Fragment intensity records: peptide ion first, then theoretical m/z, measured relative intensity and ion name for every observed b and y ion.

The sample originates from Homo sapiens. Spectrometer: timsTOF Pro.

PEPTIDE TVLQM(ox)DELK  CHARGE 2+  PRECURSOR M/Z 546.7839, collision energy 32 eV
  504.27,100 y4
  892.44,76 y7
  779.36,75 y6
  651.30,42 y5
  991.51,41 y8
  442.27,38 b4
  314.21,31 b3
  833.37,15 b7
  589.30,13 b5
  260.20,8 y2

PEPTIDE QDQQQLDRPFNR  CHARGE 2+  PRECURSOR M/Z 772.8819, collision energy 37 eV
  533.28,100 y4
  500.21,98 b4
  741.35,96 b6
  856.38,74 b7
  244.09,72 b2
  689.38,59 y5
  628.27,41 b5
  1173.61,20 y9
  804.41,19 y6

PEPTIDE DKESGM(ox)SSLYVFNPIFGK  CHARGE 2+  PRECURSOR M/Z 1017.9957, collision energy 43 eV
  464.29,100 y4
  664.26,88 b6
  1197.67,84 y10
  244.13,75 b2
  460.20,73 b4
  1575.79,73 y14
  822.45,72 y7
  838.32,70 b8
  561.34,58 y5
  351.20,57 y3
  751.29,53 b7
  675.38,48 y6
  1213.54,44 b11
  1474.65,42 b13
  1360.61,35 b12
  373.17,33 b3
  921.52,33 y8
  1114.47,33 b10
  1084.58,22 y9
  1684.79,11 b15
  951.41,10 b9
  1371.73,10 y12

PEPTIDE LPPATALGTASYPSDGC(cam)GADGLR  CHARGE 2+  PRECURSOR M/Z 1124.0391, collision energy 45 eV
  1104.47,100 y11
  721.42,55 b8
  1267.54,49 y12
  822.47,39 b9
  664.40,29 b7
  1354.57,29 y13
  893.51,25 b10
  1143.60,25 b12
  345.22,12 y3

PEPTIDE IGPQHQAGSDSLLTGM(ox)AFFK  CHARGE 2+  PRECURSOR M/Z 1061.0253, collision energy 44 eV
  732.38,100 b7
  294.18,95 y2
  533.28,95 b5
  716.34,95 y6
  789.40,95 b8
  441.25,78 y3
  661.34,68 b6
  659.32,63 y5
  512.29,51 y4
  817.39,38 y7

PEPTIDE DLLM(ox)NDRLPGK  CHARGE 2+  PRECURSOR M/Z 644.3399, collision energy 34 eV
  229.12,100 b2
  342.20,86 b3
  987.49,81 b8
  489.24,78 b4
  301.19,76 y3
  570.37,72 y5
  946.48,62 y8
  799.44,53 y7
  1059.56,38 y9
  685.40,35 y6

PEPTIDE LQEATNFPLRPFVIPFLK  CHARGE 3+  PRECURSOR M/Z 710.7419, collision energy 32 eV
  945.04,100 y16++
  371.19,52 b3
  504.32,39 y4
  845.00,39 y14++
  1009.07,37 y17++
  794.47,35 y13++
  880.52,34 y15++
  242.15,33 b2
  1116.69,32 y9
  663.92,29 y11++
  716.47,29 y6
  617.40,28 y5
  737.45,26 y12++
  543.28,23 b5
  804.39,23 b7
  657.32,21 b6
  936.01,21 b16++
  707.88,19 b12++
  901.44,16 b8
  558.85,15 y9++
  615.39,13 y10++
  260.20,10 y2
  1326.83,9 y11
  960.59,9 y8
  442.23,8 b4

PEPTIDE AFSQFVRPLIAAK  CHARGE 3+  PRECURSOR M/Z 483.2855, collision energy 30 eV
  615.37,100 y11++
  507.83,88 y9++
  571.86,75 y10++
  306.14,74 b3
  434.29,69 y8++
  867.58,60 y8
  289.19,59 y3
  402.27,47 y4
  768.51,44 y7
  1014.65,44 y9
  1230.70,39 b11
  680.34,32 b6
  218.15,31 y2
  515.36,26 y5
  612.41,26 y6
  1159.66,23 b10
  384.76,22 y7++
  688.91,22 y12++
  1229.74,17 y11

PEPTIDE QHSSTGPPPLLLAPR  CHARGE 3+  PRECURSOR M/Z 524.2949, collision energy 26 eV
  598.26,100 b6
  343.21,94 y3
  569.38,91 y5
  682.46,63 y6
  445.21,62 b9++
  779.51,59 y7
  348.16,54 b7++
  456.29,38 y4
  973.62,28 y9
  272.17,27 y2
  876.57,26 y8
  1002.50,25 b10
  487.31,24 y9++
  695.31,18 b7
  440.19,16 b4

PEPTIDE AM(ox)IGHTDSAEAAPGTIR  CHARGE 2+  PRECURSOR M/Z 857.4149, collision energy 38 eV
  219.08,100 b2
  742.32,78 b7
  1325.64,71 y13
  614.36,66 y6
  972.51,63 y10
  526.24,61 b5
  543.32,60 y5
  389.19,59 b4
  1171.50,59 b12
  900.39,57 b9
  814.44,47 y8
  627.29,42 b6
  446.27,39 y4
  685.40,30 y7
  1188.59,28 y12
  1087.54,14 y11
  885.48,13 y9

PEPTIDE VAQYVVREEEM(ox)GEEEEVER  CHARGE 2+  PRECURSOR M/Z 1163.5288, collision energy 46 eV
  1123.46,100 y9
  790.36,59 y6
  660.37,57 b6
  945.52,56 b8
  403.23,43 y3
  661.32,27 y5